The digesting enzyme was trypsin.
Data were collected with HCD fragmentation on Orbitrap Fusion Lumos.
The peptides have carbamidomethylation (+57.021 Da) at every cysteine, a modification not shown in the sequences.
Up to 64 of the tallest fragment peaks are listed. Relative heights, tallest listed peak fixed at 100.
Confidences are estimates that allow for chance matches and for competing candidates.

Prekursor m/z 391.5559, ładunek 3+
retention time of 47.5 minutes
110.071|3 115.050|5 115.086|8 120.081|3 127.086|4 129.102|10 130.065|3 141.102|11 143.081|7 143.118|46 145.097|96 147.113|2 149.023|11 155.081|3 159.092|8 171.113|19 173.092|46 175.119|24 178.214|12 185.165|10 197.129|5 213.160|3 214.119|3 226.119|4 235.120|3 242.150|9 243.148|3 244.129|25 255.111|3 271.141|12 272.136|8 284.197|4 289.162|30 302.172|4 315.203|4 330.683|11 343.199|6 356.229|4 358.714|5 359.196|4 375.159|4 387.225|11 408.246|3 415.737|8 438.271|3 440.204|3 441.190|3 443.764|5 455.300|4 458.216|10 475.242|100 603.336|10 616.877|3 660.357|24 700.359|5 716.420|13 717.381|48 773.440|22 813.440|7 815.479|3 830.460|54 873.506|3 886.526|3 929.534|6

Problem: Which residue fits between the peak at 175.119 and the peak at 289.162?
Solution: The interval measures 114.043 and matches asparagine (N), residue mass 114.043.

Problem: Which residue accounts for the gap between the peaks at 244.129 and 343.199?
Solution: With a residue mass of 99.068, valine (V) matches the gap of 99.070.

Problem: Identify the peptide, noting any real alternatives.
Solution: TAAVLK(gg)WNR (99%)

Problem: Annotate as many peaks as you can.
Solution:
ion	m/z
AA-CO internal	115.086
AA internal	143.081
AV-CO internal	143.118
a2	145.097
b2-H2O	155.081
imm. W	159.092
AV internal	171.113
b2	173.092
y1	175.119
VL-CO internal	185.165
VL internal	213.160
b3-H2O	226.119
AAV internal	242.150
b3	244.129
y2-NH3	272.136
AVL internal	284.197
y2	289.162
a4	315.203
b4	343.199
LK(gg) internal	356.229
y4²⁺	359.196
y5²⁺	415.737
b5-H2O	438.271
VLK(gg) internal	455.300
y3-NH3	458.216
y3	475.242
y4-NH3	700.359
y4	717.381
y5-NH3	813.440
y5	830.460
y6	929.534

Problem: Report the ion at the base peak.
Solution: At m/z 475.242 the ion is y3, which denotes the last 3 residues (WNR), charge 1+.

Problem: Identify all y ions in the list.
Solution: y1, y2, y3, y4, y5 and y6.

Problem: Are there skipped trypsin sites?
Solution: None were missed.

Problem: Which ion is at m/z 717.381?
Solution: Identity of m/z 717.381: y4 - the last 4 residues (KWNR), charge 1+.